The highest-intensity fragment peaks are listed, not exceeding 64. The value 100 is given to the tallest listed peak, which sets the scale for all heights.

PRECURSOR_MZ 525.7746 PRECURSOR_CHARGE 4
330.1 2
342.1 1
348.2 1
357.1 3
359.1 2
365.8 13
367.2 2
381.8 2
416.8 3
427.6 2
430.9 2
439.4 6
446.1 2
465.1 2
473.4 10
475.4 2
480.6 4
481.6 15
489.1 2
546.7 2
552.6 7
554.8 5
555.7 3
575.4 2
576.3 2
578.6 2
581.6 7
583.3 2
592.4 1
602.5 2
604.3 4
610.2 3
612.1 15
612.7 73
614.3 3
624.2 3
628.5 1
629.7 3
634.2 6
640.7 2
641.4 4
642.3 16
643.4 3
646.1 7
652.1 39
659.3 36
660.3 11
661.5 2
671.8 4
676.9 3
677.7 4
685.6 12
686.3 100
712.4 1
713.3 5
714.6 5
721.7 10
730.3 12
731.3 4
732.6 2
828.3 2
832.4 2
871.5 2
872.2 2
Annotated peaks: 359.1 is y(3) | 365.8 is y(7) 2+ | 446.1 is y(4) | 473.4 is b(8) 2+ | 481.6 is b(12) 3+ | 554.8 is b(9) 2+ | 612.7 is b(10) 2+ | 642.3 is y(6)-NH3 | 643.4 is y(6)-NH3 iso1 | 652.1 is b(17) 3+ | 659.3 is y(6) | 660.3 is y(6) iso1 | 686.3 is b(11) 2+ | 721.7 is b(12) 2+ | 730.3 is y(7) | 731.3 is y(7) iso1 | 871.5 is b(15) 2+
Ranked matches:
* KKDLYLALYDFAGRSPNE (confident, 99%)
Calculated mass: 2099.0688 Da; Precursor error: +0.3 ppm; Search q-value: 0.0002; Organism: Schizosaccharomyces pombe; Observed mass: 2099.069 Da; Order not fixed by the main ion series: K1-L8, G13-R14, P16-N17

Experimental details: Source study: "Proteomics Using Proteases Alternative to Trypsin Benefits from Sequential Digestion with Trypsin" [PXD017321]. The sample under study is from Schizosaccharomyces pombe OY26. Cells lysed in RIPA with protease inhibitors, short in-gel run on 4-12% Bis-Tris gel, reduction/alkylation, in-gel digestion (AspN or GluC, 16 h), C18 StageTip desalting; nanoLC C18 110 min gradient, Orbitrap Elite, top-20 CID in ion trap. Sample conditions: strain: oy26; material: whole cell lysate; extract: in-gel digest with GluC. Digestion of the proteins employed Glu-C. The peptide ions were fragmented by CID; the mass spectrometer was LTQ Orbitrap Elite. Fragment tolerance: 0.5 m/z.